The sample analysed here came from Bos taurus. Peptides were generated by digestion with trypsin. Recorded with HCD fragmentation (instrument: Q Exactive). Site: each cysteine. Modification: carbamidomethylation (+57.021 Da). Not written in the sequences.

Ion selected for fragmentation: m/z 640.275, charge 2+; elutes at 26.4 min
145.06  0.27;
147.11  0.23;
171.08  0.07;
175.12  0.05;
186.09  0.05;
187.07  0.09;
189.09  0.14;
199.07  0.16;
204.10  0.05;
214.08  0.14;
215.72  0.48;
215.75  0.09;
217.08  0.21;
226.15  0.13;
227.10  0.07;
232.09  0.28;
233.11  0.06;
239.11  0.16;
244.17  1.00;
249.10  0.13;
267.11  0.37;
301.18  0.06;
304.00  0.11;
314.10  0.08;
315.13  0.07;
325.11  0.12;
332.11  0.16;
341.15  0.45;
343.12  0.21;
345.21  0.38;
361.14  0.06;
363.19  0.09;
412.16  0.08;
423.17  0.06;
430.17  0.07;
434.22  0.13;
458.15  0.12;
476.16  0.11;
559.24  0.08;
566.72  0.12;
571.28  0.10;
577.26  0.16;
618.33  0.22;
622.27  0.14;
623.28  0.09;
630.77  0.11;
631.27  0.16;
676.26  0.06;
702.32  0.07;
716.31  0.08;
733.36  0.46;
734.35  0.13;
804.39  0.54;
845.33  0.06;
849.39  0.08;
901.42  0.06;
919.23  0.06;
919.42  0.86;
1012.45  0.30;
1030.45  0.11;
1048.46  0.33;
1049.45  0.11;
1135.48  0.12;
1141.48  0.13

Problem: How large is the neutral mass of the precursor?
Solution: The calculation (m/z − 1.00728) × 2 returns 1278.535 Da.

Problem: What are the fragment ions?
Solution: b2 (145.06) | y1 (147.11) | internal DA (187.07) | internal SE-28 (189.09) | internal SE-18 (199.07) | a3 (204.10) | b3-18 (214.08) | internal SE (217.08) | y2-18 (226.15) | b3 (232.09) | y2 (244.17) | internal SED-18 (314.10) | internal SED (332.11) | b4-18 (343.12) | y3 (345.21) | b4 (361.14) | b5-18 (458.15) | b5 (476.16) | y10-18(2+) (559.24) | y5 (618.33) | precursor-18(2+) (631.27) | y6 (733.36) | y7 (804.39) | y8-18 (901.42) | y8 (919.42) | y9-18 (1030.45) | y9 (1048.46)

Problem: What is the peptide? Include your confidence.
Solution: SGSEDADCLTPK
Conf.: near certain
Next best: none